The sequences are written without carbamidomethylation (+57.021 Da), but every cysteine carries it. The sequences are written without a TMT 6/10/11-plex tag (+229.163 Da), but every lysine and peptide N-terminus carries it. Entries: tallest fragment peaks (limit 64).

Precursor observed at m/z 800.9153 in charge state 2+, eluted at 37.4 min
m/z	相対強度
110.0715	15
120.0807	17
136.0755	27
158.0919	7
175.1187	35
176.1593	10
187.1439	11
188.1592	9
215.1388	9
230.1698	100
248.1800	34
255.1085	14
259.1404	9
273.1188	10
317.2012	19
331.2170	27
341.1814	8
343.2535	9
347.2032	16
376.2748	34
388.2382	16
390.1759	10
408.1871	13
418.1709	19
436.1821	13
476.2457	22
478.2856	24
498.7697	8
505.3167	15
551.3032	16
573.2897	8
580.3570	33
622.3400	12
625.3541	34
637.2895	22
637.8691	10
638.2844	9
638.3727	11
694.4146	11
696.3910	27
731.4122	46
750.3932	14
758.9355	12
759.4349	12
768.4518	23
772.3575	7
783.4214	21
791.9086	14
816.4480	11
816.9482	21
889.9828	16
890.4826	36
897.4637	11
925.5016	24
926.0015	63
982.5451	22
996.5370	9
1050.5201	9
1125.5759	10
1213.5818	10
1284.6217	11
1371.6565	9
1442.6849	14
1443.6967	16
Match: SAYAQFVEEATR - high
Elemental formula: C68[13C]4H110N17[15N]O23 | Calculated mass: 1599.8096 Da | Precursor error: +4.0 ppm | Backbone bonds with an ion: 10 of 11 | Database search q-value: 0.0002 | Order not fixed by the main ion series: A10-T11
Assigned peaks:
120.0807: Imm-F
136.0755: Imm-Y
158.0919: y1-NH3
175.1187: y1
230.1698: intact tag
259.1404: y2-NH3
317.2012: b1
347.2032: y3
388.2382: b2
476.2457: y4
551.3032: b3
622.3400: b4
750.3932: b5
791.9086: p-H2O++
897.4637: b6
996.5370: b7
1050.5201: y9
1125.5759: b8
1213.5818: y10
1284.6217: y11

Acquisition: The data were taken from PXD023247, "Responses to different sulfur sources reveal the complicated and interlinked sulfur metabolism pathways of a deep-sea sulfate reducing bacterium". Sample origin: Oceanidesulfovibrio marinus. Experimental condition: run type: fraction series; strain: CS1; material: cells. Proteins were proteolysed with trypsin. Mass spectrometer: Q Exactive Plus. Fragmentation method: HCD.